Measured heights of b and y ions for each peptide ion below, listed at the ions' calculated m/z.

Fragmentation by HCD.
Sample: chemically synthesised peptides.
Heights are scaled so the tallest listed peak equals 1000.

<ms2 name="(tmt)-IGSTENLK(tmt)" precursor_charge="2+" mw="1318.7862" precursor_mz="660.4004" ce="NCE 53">
<MZ>343.254 376.276 400.276 487.308 489.360 588.355 603.403 717.398 732.445 831.441 977.547</MZ>
<height>1000 990 710 550 280 230 140 250 30 180 30</height>
<assignment>"b1" "y1" "b2" "b3" "y2" "b4" "y3" "b5" "y4" "b6" "y7"</assignment>
</ms2>

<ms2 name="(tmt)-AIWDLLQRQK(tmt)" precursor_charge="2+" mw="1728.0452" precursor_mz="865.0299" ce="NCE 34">
<MZ>301.207 376.276 414.291 504.334 507.835 600.371 613.366 658.388 660.435 677.396 714.930 715.398 788.494 828.482 901.578 941.566 1014.662 1129.689 1225.725 1315.768 1428.852</MZ>
<height>700 330 640 150 920 190 120 70 120 90 90 1000 230 220 160 110 740 150 130 360 160</height>
<assignment>"b1" "y1" "b2" "y2" "y6 2+" "b3" "b8 2+" "y8 2+" "y3" "b9 2+" "y9 2+" "b4" "y4" "b5" "y5" "b6" "y6" "y7" "b8" "y8" "y9"</assignment>
</ms2>

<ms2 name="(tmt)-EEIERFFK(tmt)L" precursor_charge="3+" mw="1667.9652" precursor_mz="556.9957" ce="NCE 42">
<MZ>132.102 245.184 359.213 443.745 470.303 488.255 489.360 534.824 590.814 591.366 601.339 636.428 655.887 730.382 783.497 1180.620</MZ>
<height>90 190 350 240 240 1000 550 90 30 200 540 480 240 360 380 50</height>
<assignment>"y1" "y2 2+" "b1" "b5 2+" "y5 2+" "b2" "y2" "y6 2+" "b7 2+" "y7 2+" "b3" "y3" "y8 2+" "b4" "y4" "b7"</assignment>
</ms2>

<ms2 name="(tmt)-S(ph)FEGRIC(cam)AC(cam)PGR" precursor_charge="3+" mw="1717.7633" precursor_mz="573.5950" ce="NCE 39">
<MZ>165.100 175.119 232.140 245.116 329.193 360.649 397.169 417.191 443.705 489.224 495.242 500.247 523.753 560.261 580.262 588.274 615.781 661.808 673.280 695.796 720.292 833.376</MZ>
<height>20 570 20 20 270 50 100 20 100 170 20 20 1000 300 70 100 50 210 100 90 330 200</height>
<assignment>"y3 2+" "y1" "y2" "y4 2+" "y3" "y6 2+" "b1" "y7 2+" "b5 2+" "y4" "y8 2+" "b6 2+" "y9 2+" "y5" "b7 2+" "y10 2+" "b8 2+" "y11 2+" "b3" "b9 2+" "y6" "y7"</assignment>
</ms2>

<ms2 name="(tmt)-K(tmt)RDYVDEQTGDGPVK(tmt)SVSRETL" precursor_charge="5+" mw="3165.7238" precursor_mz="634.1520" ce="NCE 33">
<MZ>132.102 233.150 286.857 294.218 341.211 372.268 374.234 412.576 429.782 448.940 455.591 498.277 511.313 518.293 531.959 550.967 560.848 574.845 587.428 589.309 605.325 618.361 624.380 672.906 682.882 701.417 704.394 746.912 758.930 787.441 791.426 797.435 837.965 883.460 911.970</MZ>
<height>40 20 110 20 30 20 30 1000 210 20 290 290 50 60 30 20 60 330 20 90 170 830 130 300 450 840 60 260 200 370 170 20 210 50 20</height>
<assignment>"y1" "y2" "b3 3+" "b1 2+" "b4 3+" "b2 2+" "b5 3+" "b6 3+" "b3 2+" "y10 3+" "b7 3+" "b8 3+" "b4 2+" "y4" "b9 3+" "b10 3+" "b5 2+" "y8 2+" "b1" "b11 3+" "y5" "b6 2+" "y9 2+" "y10 2+" "b7 2+" "y11 2+" "y6" "b8 2+" "y12 2+" "y13 2+" "y7" "b9 2+" "y14 2+" "b11 2+" "b12 2+"</assignment>
</ms2>